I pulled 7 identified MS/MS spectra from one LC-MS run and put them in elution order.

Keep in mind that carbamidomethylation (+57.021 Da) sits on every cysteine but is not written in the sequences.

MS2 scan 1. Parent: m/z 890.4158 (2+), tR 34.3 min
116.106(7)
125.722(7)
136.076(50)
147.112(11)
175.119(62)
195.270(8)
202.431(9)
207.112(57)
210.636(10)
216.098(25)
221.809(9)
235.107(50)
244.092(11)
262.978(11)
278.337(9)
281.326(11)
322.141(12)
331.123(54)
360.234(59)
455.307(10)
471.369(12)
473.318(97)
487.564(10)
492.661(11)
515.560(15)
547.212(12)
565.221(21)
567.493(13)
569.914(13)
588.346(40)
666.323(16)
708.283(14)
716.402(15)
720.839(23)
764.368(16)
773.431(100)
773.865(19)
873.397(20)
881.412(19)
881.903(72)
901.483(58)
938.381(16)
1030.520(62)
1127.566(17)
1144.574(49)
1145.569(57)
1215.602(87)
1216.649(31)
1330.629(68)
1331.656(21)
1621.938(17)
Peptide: YASQDANEQGQDLGKR (prob. 99%)
Theoretical neutral mass: 1778.8184 Da
Protein: 182 kDa tankyrase-1-binding protein (TNKS1BP1, Q9C0C2)
Order not shown by the fragments: Y1-A2, G14-K15
Fragment assignments:
116.106(7) [unassigned]
125.722(7) [unassigned]
136.076(50) [imm Y]
147.112(11) [unassigned]
175.119(62) [y1]
195.270(8) [unassigned]
202.431(9) [unassigned]
207.112(57) [a2]
210.636(10) [unassigned]
216.098(25) [internal SQ]
221.809(9) [unassigned]
235.107(50) [b2]
244.092(11) [internal QD]
262.978(11) [unassigned]
278.337(9) [unassigned]
281.326(11) [unassigned]
322.141(12) [b3]
331.123(54) [internal SQD]
360.234(59) [y3]
455.307(10) [y4-H2O]
471.369(12) [unassigned]
473.318(97) [y4]
487.564(10) [unassigned]
492.661(11) [unassigned]
515.560(15) [unassigned]
547.212(12) [b5-H2O]
565.221(21) [b5]
567.493(13) [unassigned]
569.914(13) [unassigned]
588.346(40) [y5]
666.323(16) [unassigned]
708.283(14) [unassigned]
716.402(15) [y6]
720.839(23) [y13-H2O 2+]
764.368(16) [y14-H2O 2+]
773.431(100) [y7]
773.865(19) [unassigned]
873.397(20) [unassigned]
881.412(19) [prec-H2O 2+]
881.903(72) [prec-NH3 2+]
901.483(58) [y8]
938.381(16) [unassigned]
1030.520(62) [y9]
1127.566(17) [unassigned]
1144.574(49) [y10]
1145.569(57) [y10 13C]
1215.602(87) [y11]
1216.649(31) [unassigned]
1330.629(68) [y12]
1331.656(21) [unassigned]
1621.938(17) [unassigned]

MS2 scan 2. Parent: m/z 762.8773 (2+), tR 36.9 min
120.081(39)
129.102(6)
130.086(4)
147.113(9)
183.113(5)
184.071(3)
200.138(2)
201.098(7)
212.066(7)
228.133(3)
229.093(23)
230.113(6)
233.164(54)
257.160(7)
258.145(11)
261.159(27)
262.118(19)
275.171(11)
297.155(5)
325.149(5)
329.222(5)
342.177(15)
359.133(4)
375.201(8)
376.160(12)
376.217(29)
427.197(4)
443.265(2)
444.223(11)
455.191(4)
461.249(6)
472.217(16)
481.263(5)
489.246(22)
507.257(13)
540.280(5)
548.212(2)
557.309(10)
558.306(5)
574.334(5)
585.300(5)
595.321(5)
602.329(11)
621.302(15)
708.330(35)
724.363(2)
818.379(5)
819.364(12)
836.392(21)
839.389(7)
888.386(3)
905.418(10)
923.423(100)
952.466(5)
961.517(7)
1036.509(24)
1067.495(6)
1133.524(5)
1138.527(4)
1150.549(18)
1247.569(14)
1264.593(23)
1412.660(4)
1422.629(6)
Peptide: IFNNLSQSNMTQK (prob. 99%)
Theoretical neutral mass: 1523.7402 Da
Protein: CCR4-NOT transcription complex subunit 1 (CNOT1, A5YKK6)
Order not shown by the fragments: I1-F2
Fragment assignments:
120.081(39) [imm F]
129.102(6) [y1-H2O]
130.086(4) [y1-NH3]
147.113(9) [y1]
183.113(5) [unassigned]
184.071(3) [unassigned]
200.138(2) [internal NL-CO]
201.098(7) [internal NN-CO]
212.066(7) [unassigned]
228.133(3) [internal NL]
229.093(23) [internal NN]
230.113(6) [internal TQ]
233.164(54) [a2]
257.160(7) [y2-H2O]
258.145(11) [y2-NH3]
261.159(27) [b2]
262.118(19) [internal FN]
275.171(11) [y2]
297.155(5) [unassigned]
325.149(5) [unassigned]
329.222(5) [unassigned]
342.177(15) [internal NNL]
359.133(4) [unassigned]
375.201(8) [b3]
376.160(12) [internal FNN]
376.217(29) [y3]
427.197(4) [unassigned]
443.265(2) [unassigned]
444.223(11) [unassigned]
455.191(4) [unassigned]
461.249(6) [a4]
472.217(16) [b4-NH3]
481.263(5) [unassigned]
489.246(22) [b4]
507.257(13) [y4]
540.280(5) [unassigned]
548.212(2) [unassigned]
557.309(10) [unassigned]
558.306(5) [unassigned]
574.334(5) [a5]
585.300(5) [b5-NH3]
595.321(5) [unassigned]
602.329(11) [b5]
621.302(15) [y5]
708.330(35) [y6]
724.363(2) [unassigned]
818.379(5) [y7-H2O]
819.364(12) [y7-NH3]
836.392(21) [y7]
839.389(7) [unassigned]
888.386(3) [unassigned]
905.418(10) [y8-H2O]
923.423(100) [y8]
952.466(5) [unassigned]
961.517(7) [unassigned]
1036.509(24) [y9]
1067.495(6) [unassigned]
1133.524(5) [y10-NH3]
1138.527(4) [unassigned]
1150.549(18) [y10]
1247.569(14) [y11-NH3]
1264.593(23) [y11]
1412.660(4) [unassigned]
1422.629(6) [unassigned]

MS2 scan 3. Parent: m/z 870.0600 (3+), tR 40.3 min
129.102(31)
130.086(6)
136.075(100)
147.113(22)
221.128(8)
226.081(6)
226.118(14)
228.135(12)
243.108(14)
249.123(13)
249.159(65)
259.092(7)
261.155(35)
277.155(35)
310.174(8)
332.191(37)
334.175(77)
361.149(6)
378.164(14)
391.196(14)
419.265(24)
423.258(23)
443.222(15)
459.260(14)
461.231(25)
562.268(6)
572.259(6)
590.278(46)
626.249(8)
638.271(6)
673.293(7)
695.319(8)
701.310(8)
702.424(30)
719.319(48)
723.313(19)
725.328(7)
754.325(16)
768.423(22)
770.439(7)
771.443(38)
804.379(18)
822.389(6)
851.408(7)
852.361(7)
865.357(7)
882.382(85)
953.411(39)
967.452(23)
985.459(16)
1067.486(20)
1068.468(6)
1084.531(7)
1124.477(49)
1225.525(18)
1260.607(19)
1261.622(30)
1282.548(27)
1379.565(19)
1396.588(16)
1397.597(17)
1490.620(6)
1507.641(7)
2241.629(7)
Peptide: LYGLGSGSSYVQNGTGNAYEEEANK (prob. 90%)
Theoretical neutral mass: 2607.1725 Da
Protein: CCR4-NOT transcription complex subunit 7 (CNOT7, Q9UIV1)
Order not shown by the fragments: L1-Y2, L4-S9, G16-N17
Fragment assignments:
129.102(31) [y1-H2O]
130.086(6) [y1-NH3]
136.075(100) [imm Y]
147.113(22) [y1]
221.128(8) [unassigned]
226.081(6) [unassigned]
226.118(14) [unassigned]
228.135(12) [internal VQ]
243.108(14) [internal QN]
249.123(13) [unassigned]
249.159(65) [a2]
259.092(7) [internal EE]
261.155(35) [y2]
277.155(35) [b2]
310.174(8) [unassigned]
332.191(37) [y3]
334.175(77) [b3]
361.149(6) [unassigned]
378.164(14) [unassigned]
391.196(14) [internal YVQ]
419.265(24) [unassigned]
423.258(23) [unassigned]
443.222(15) [y4-H2O]
459.260(14) [unassigned]
461.231(25) [y4]
562.268(6) [unassigned]
572.259(6) [y5-H2O]
590.278(46) [y5]
626.249(8) [unassigned]
638.271(6) [unassigned]
673.293(7) [unassigned]
695.319(8) [unassigned]
701.310(8) [y6-H2O]
702.424(30) [unassigned]
719.319(48) [y6]
723.313(19) [unassigned]
725.328(7) [unassigned]
754.325(16) [y14-NH3 2+]
768.423(22) [unassigned]
770.439(7) [unassigned]
771.443(38) [unassigned]
804.379(18) [b9-H2O]
822.389(6) [b9]
851.408(7) [unassigned]
852.361(7) [unassigned]
865.357(7) [y7-NH3]
882.382(85) [y7]
953.411(39) [y8]
967.452(23) [b10-H2O]
985.459(16) [b10]
1067.486(20) [unassigned]
1068.468(6) [unassigned]
1084.531(7) [b11]
1124.477(49) [y10]
1225.525(18) [y11]
1260.607(19) [unassigned]
1261.622(30) [unassigned]
1282.548(27) [y12]
1379.565(19) [y13-NH3]
1396.588(16) [y13]
1397.597(17) [y13 13C]
1490.620(6) [unassigned]
1507.641(7) [y14-NH3]
2241.629(7) [unassigned]

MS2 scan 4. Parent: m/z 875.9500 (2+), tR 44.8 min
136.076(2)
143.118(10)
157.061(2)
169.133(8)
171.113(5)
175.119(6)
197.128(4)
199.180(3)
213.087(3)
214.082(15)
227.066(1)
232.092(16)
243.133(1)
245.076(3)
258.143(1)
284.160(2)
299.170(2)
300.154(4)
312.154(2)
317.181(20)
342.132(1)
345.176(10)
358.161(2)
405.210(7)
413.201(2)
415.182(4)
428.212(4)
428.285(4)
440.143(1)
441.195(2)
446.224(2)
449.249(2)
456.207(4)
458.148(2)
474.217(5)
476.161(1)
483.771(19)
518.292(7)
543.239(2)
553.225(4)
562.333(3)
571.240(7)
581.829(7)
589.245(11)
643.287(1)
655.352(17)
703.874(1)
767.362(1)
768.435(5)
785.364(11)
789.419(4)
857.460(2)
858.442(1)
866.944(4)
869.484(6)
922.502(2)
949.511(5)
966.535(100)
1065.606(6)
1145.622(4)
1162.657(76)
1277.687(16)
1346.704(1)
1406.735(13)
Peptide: SSGIEDPVPTLHLTER (prob. 99%)
Theoretical neutral mass: 1749.8897 Da
Protein: CCR4-NOT transcription complex subunit 3 (CNOT3, O75175)
Order not shown by the fragments: S1-G3, T14-E15
Fragment assignments:
136.076(2) [unassigned]
143.118(10) [internal GI-CO]
157.061(2) [b2-H2O]
169.133(8) [internal PV-CO]
171.113(5) [internal GI]
175.119(6) [y1]
197.128(4) [internal PV]
199.180(3) [unassigned]
213.087(3) [internal DP]
214.082(15) [b3-H2O]
227.066(1) [internal ED-H2O]
232.092(16) [b3]
243.133(1) [internal IE]
245.076(3) [internal ED]
258.143(1) [internal SGI]
284.160(2) [unassigned]
299.170(2) [unassigned]
300.154(4) [internal GIE]
312.154(2) [internal DPV]
317.181(20) [a4]
342.132(1) [unassigned]
345.176(10) [b4]
358.161(2) [internal IED]
405.210(7) [y3]
413.201(2) [unassigned]
415.182(4) [internal GIED]
428.212(4) [unassigned]
428.285(4) [unassigned]
440.143(1) [unassigned]
441.195(2) [internal EDPV]
446.224(2) [a5]
449.249(2) [internal PTLH]
456.207(4) [b5-H2O]
458.148(2) [unassigned]
474.217(5) [b5]
476.161(1) [unassigned]
483.771(19) [y8 2+]
518.292(7) [y4]
543.239(2) [unassigned]
553.225(4) [unassigned]
562.333(3) [internal PTLHL]
571.240(7) [b6-H2O]
581.829(7) [y10 2+]
589.245(11) [b6]
643.287(1) [unassigned]
655.352(17) [y5]
703.874(1) [y12 2+]
767.362(1) [b8-H2O]
768.435(5) [y6]
785.364(11) [b8]
789.419(4) [unassigned]
857.460(2) [unassigned]
858.442(1) [unassigned]
866.944(4) [prec-H2O 2+]
869.484(6) [y7]
922.502(2) [unassigned]
949.511(5) [y8-NH3]
966.535(100) [y8]
1065.606(6) [y9]
1145.622(4) [y10-NH3]
1162.657(76) [y10]
1277.687(16) [y11]
1346.704(1) [b13]
1406.735(13) [y12]

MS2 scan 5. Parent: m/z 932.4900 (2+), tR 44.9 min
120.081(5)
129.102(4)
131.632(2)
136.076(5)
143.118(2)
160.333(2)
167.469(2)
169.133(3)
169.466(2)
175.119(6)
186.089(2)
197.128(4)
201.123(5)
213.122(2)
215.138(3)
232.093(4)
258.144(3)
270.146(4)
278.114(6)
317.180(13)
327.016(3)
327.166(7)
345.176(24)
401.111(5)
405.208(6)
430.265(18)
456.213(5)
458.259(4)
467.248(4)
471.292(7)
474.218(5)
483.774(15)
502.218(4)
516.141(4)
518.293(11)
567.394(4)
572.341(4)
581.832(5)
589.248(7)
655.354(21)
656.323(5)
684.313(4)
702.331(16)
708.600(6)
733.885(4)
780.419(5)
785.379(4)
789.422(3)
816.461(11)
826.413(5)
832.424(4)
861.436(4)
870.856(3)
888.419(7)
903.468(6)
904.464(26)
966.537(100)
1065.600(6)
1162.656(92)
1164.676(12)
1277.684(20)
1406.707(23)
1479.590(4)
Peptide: ISSGIEDPVPTLHLTER (prob. 99%)
Theoretical neutral mass: 1862.9738 Da
Protein: CCR4-NOT transcription complex subunit 3 (CNOT3, O75175)
Order not shown by the fragments: I1-S2, S3-G4, P10-L12, T15-E16
Fragment assignments:
120.081(5) [unassigned]
129.102(4) [unassigned]
131.632(2) [unassigned]
136.076(5) [unassigned]
143.118(2) [unassigned]
160.333(2) [unassigned]
167.469(2) [unassigned]
169.133(3) [internal PV-CO]
169.466(2) [unassigned]
175.119(6) [y1]
186.089(2) [unassigned]
197.128(4) [internal PV]
201.123(5) [b2]
213.122(2) [unassigned]
215.138(3) [internal TL]
232.093(4) [internal SSG]
258.144(3) [internal SGI]
270.146(4) [b3-H2O]
278.114(6) [unassigned]
317.180(13) [a4]
327.016(3) [unassigned]
327.166(7) [b4-H2O]
345.176(24) [b4]
401.111(5) [unassigned]
405.208(6) [y3]
430.265(18) [a5]
456.213(5) [unassigned]
458.259(4) [b5]
467.248(4) [unassigned]
471.292(7) [unassigned]
474.218(5) [unassigned]
483.774(15) [y8 2+]
502.218(4) [unassigned]
516.141(4) [unassigned]
518.293(11) [y4]
567.394(4) [unassigned]
572.341(4) [unassigned]
581.832(5) [y10 2+]
589.248(7) [unassigned]
655.354(21) [y5]
656.323(5) [unassigned]
684.313(4) [b7-H2O]
702.331(16) [b7]
708.600(6) [unassigned]
733.885(4) [unassigned]
780.419(5) [unassigned]
785.379(4) [unassigned]
789.422(3) [unassigned]
816.461(11) [unassigned]
826.413(5) [unassigned]
832.424(4) [y15 2+]
861.436(4) [unassigned]
870.856(3) [unassigned]
888.419(7) [unassigned]
903.468(6) [unassigned]
904.464(26) [unassigned]
966.537(100) [y8]
1065.600(6) [y9]
1162.656(92) [y10]
1164.676(12) [unassigned]
1277.684(20) [y11]
1406.707(23) [unassigned]
1479.590(4) [unassigned]

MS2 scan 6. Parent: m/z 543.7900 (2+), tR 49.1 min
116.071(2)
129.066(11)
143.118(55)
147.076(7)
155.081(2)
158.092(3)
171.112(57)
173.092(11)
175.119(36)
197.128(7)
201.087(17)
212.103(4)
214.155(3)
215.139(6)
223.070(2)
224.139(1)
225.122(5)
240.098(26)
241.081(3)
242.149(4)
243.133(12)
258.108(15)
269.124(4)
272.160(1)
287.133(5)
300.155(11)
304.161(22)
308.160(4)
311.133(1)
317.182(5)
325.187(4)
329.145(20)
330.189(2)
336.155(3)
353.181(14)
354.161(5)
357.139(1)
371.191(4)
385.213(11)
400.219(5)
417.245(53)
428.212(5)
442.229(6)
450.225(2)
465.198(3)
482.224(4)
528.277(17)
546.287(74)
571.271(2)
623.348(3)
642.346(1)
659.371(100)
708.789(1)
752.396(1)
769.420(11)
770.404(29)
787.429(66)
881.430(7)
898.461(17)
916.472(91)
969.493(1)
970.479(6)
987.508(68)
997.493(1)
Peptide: VAEQLELER (prob. 90%)
Theoretical neutral mass: 1085.5717 Da
Protein: CCR4-NOT transcription complex subunit 7 (CNOT7, Q9UIV1)
Order not shown by the fragments: none
Fragment assignments:
116.071(2) [unassigned]
129.066(11) [unassigned]
143.118(55) [a2]
147.076(7) [unassigned]
155.081(2) [unassigned]
158.092(3) [y1-NH3]
171.112(57) [b2]
173.092(11) [internal AE-CO]
175.119(36) [y1]
197.128(7) [unassigned]
201.087(17) [internal AE]
212.103(4) [unassigned]
214.155(3) [internal QL-CO]
215.139(6) [internal LE-CO]
223.070(2) [unassigned]
224.139(1) [unassigned]
225.122(5) [internal LE-H2O]
240.098(26) [internal EQ-H2O]
241.081(3) [unassigned]
242.149(4) [internal QL]
243.133(12) [internal LE]
258.108(15) [internal EQ]
269.124(4) [unassigned]
272.160(1) [a3]
287.133(5) [y2-NH3]
300.155(11) [b3]
304.161(22) [y2]
308.160(4) [unassigned]
311.133(1) [internal AEQ-H2O]
317.182(5) [unassigned]
325.187(4) [unassigned]
329.145(20) [internal AEQ]
330.189(2) [y5 2+]
336.155(3) [unassigned]
353.181(14) [internal EQL-H2O]
354.161(5) [unassigned]
357.139(1) [unassigned]
371.191(4) [internal EQL]
385.213(11) [y6-H2O 2+]
400.219(5) [y3-NH3]
417.245(53) [y3]
428.212(5) [b4]
442.229(6) [internal AEQL]
450.225(2) [y7-NH3 2+]
465.198(3) [unassigned]
482.224(4) [unassigned]
528.277(17) [y4-H2O]
546.287(74) [y4]
571.271(2) [unassigned]
623.348(3) [unassigned]
642.346(1) [y5-NH3]
659.371(100) [y5]
708.789(1) [unassigned]
752.396(1) [unassigned]
769.420(11) [y6-H2O]
770.404(29) [y6-NH3]
787.429(66) [y6]
881.430(7) [unassigned]
898.461(17) [y7-H2O]
916.472(91) [y7]
969.493(1) [y8-H2O]
970.479(6) [y8-NH3]
987.508(68) [y8]
997.493(1) [unassigned]

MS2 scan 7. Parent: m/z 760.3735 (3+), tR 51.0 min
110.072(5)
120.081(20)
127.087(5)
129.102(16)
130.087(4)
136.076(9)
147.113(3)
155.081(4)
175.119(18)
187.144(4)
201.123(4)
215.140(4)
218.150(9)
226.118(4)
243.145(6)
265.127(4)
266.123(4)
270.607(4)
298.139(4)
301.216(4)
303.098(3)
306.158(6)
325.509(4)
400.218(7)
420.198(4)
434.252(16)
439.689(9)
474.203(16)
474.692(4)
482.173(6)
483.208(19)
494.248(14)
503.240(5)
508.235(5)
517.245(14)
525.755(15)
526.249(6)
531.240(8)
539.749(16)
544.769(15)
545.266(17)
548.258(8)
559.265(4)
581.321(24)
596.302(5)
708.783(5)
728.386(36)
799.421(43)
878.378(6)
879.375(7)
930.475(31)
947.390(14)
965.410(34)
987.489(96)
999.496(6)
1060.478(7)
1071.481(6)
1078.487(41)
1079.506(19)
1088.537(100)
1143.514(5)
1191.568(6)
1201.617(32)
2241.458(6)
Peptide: GPQHQAGSDSLLTGMAFFKMR (prob. 99%)
Theoretical neutral mass: 2278.0987 Da
Protein: CCR4-NOT transcription complex subunit 7 (CNOT7, Q9UIV1)
Order not shown by the fragments: G1-P2, Q3-H4, A6-D9
Fragment assignments:
110.072(5) [imm H]
120.081(20) [imm F]
127.087(5) [a2]
129.102(16) [unassigned]
130.087(4) [unassigned]
136.076(9) [unassigned]
147.113(3) [unassigned]
155.081(4) [b2]
175.119(18) [y1]
187.144(4) [internal LT-CO]
201.123(4) [internal SL]
215.140(4) [internal LT]
218.150(9) [unassigned]
226.118(4) [internal PQ]
243.145(6) [unassigned]
265.127(4) [b3-H2O]
266.123(4) [b5-NH3 2+]
270.607(4) [unassigned]
298.139(4) [unassigned]
301.216(4) [unassigned]
303.098(3) [unassigned]
306.158(6) [y2]
325.509(4) [unassigned]
400.218(7) [y6 2+]
420.198(4) [b4]
434.252(16) [y3]
439.689(9) [b9 2+]
474.203(16) [b10-H2O 2+]
474.692(4) [b10-NH3 2+]
482.173(6) [unassigned]
483.208(19) [b10 2+]
494.248(14) [y8 2+]
503.240(5) [unassigned]
508.235(5) [unassigned]
517.245(14) [unassigned]
525.755(15) [unassigned]
526.249(6) [unassigned]
531.240(8) [unassigned]
539.749(16) [b11 2+]
544.769(15) [y9 2+]
545.266(17) [y9 2+ 13C]
548.258(8) [b5]
559.265(4) [unassigned]
581.321(24) [y4]
596.302(5) [unassigned]
708.783(5) [unassigned]
728.386(36) [y5]
799.421(43) [y6]
878.378(6) [b9]
879.375(7) [b9 13C]
930.475(31) [y7]
947.390(14) [b10-H2O]
965.410(34) [b10]
987.489(96) [y8]
999.496(6) [unassigned]
1060.478(7) [b11-H2O]
1071.481(6) [unassigned]
1078.487(41) [b11]
1079.506(19) [unassigned]
1088.537(100) [y9]
1143.514(5) [unassigned]
1191.568(6) [b12]
1201.617(32) [y10]
2241.458(6) [unassigned]

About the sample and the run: Organism: Homo sapiens. The technique used to fragment the peptides was HCD.